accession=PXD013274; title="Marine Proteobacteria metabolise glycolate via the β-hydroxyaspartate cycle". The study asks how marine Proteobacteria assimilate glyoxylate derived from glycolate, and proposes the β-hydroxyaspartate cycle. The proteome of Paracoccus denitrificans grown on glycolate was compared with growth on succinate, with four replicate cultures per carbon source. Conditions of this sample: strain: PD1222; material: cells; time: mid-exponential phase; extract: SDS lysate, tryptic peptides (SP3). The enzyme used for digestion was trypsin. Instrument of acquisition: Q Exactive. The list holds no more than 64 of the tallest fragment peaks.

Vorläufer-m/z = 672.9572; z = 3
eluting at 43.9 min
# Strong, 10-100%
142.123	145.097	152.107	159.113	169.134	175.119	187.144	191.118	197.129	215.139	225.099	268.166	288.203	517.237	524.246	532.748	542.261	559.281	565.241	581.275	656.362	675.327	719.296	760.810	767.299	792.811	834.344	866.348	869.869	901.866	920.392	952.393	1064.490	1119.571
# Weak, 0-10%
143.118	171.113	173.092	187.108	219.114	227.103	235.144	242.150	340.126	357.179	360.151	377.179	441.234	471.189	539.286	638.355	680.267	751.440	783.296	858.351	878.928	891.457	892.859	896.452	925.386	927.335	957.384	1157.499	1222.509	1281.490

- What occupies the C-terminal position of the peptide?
  That is arginine (R).

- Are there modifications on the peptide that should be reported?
  Yes, it has oxidation on M5 and carbamidomethylation on C10.

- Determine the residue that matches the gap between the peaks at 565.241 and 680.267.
  Between the peaks lies a gap of 115.026, matching aspartate (D), for which the residue mass is 115.027.

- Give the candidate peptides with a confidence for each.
  LTAFM[Oxidation]RPEQC[Carbamidomethyl]SDGMSDR (near certain, 99%)

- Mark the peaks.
  145.097 int(TA-CO)
173.092 int(TA)
175.119 y_1
187.144 a_2
191.118 int(AF-CO)
197.129 b_2-H2O
215.139 b_2
219.114 int(AF)
227.103 int(PE)
268.166 b_3-H2O
360.151 y_3-NH3
377.179 y_3
565.241 y_5
680.267 y_6
719.296 y_12^2
760.810 y_13-CH4SO^2
767.299 y_7
792.811 y_13^2
834.344 y_14-CH4SO^2
866.348 y_14^2
869.869 y_15-CH4SO^2
892.859 y_15-H2O^2
901.866 y_15^2
920.392 y_16-CH4SO^2
927.335 y_8
952.393 y_16^2
1281.490 y_11

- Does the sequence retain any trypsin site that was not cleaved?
  None were missed.

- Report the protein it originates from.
  SH3, type 3 domain protein (Pden_0401, A1AZ21), residues 162 to 178.

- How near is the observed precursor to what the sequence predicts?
  Calc. m/z 672.9573, error -0.1 ppm.

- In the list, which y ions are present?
  y1, y3, y5, y6, y7, y8, y11, y12, y13, y14, y15 and y16.